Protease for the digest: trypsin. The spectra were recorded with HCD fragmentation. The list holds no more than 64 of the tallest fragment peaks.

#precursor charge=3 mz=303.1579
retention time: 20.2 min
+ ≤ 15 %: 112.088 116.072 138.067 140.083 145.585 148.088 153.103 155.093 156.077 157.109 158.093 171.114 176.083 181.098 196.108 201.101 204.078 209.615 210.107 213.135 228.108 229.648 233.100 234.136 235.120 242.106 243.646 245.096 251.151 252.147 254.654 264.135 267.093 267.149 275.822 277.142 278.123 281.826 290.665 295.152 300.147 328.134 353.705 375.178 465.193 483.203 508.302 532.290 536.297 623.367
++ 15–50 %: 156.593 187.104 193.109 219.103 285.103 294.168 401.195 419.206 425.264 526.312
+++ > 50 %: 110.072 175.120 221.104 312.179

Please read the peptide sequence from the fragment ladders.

The precursor at m/z 303.1579 with charge 3+ has a neutral mass of 906.452 Da.

y ladder from the C-terminus, baseline water + proton = 19.018:
y1 175.120: +156.102 = R
y2 312.179: +137.059 = H
y3 425.264: +113.085 = L/I
y4 526.312: +101.048 = T
y5 623.367: +97.055 = P
Last y ion to MH+: 284.09 = possibly H + M(+15.99)

b ladder (N-terminus first), start = proton (1.007):
b2 285.103: +284.096 = possibly H + M(+15.99)
b4 483.203: +198.100 = possibly P + T
Mass difference, last b ion to MH+ minus H2O: 406.25 = a gap, not read here

Putting the steps together: [gap 284.096]PTLHR. This is not a full sequence. L is written for L/I.

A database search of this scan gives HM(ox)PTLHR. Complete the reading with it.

284.096 = HM(ox) (calculated 284.094)
The whole peptide comes to 906.449 Da, against 906.452 measured.

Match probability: 99%
Peak annotations: 175.120 [y1 +R] | 312.179 [y2 +H] | 156.593 [y2++] | 425.264 [y3 +L] | 213.135 [y3++] | 526.312 [y4 +T] | 623.367 [y5 +P] | 285.103 [b2 +HM(ox)] | 483.203 [b4 +PT] | 242.106 [b4++] | 157.109 [y1-H2O] | 158.093 [y1-NH3] | 294.168 [y2-H2O] | 295.152 [y2-NH3] | 508.302 [y4-H2O] | 254.654 [y4-H2O++] | 221.104 [b2-CH4SO] | 267.093 [b2-H2O] | 419.206 [b4-CH4SO] | 465.193 [b4-H2O] | 233.100 [b4-H2O++] | 532.290 [b5-CH4SO] | 281.826 [parent-CH4SO+++] | 245.096 [internal-M(ox)P] | 251.151 [internal-LH] | 110.072 [Imm-H] | 112.088 [Imm-R-NH3]